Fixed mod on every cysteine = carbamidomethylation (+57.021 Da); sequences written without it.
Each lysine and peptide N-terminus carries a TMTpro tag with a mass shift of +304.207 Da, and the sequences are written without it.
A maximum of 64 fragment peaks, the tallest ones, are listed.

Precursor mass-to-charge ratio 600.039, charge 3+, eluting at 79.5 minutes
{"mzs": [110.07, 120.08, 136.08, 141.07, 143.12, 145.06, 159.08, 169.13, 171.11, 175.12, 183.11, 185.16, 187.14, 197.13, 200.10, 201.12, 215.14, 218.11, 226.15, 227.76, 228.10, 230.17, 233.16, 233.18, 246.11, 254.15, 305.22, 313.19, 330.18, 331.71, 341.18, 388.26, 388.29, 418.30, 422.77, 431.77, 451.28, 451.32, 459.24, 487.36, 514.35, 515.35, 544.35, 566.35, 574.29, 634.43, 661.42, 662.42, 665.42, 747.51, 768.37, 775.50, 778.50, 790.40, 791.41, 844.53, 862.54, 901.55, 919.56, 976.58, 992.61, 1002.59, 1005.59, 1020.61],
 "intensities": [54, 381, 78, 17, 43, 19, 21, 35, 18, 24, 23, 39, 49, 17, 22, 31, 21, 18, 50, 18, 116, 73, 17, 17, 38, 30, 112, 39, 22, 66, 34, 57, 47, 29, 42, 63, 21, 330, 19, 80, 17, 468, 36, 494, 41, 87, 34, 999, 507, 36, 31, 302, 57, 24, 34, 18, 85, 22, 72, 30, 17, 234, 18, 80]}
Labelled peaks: y1 +K 451.32, y2 +D 566.35, y3 +V 665.42, y4 +I 778.50, b2 +PI 515.35, b3 +F 662.42, b4 +I 775.50, b5 +S 862.54, b6 +G 919.56, b7 +T 1020.61, y7-H2O 1005.59, b5-H2O 844.53, b6-H2O 901.55, b7-H2O 1002.59, a2 487.36, a3 634.43, a4 747.51, a7 992.61, internal GT-H2O 141.07, internal SG 145.06, internal GT 159.08, internal IS-H2O 183.11, internal TI-CO 187.14, internal TI-H2O 197.13, internal IS 201.12, internal TI 215.14, internal SGT-H2O 228.10, internal SGT 246.11, immonium F 120.08, intact tag 305.22
ID: PIFISGTIVDK
Estimated probability: 0.99
Chemical formula: C72[13C]14H142N14[15N]4O22; Calculated mass: 1797.0897 Da; Matched intensity: 80%; Taxon: Homo sapiens; Precursor neutral mass: 1797.095 Da; Order taken from the database: P1-I2

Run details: Sample: Homo sapiens. Proteolysis was carried out with trypsin. Fragmentation used: HCD.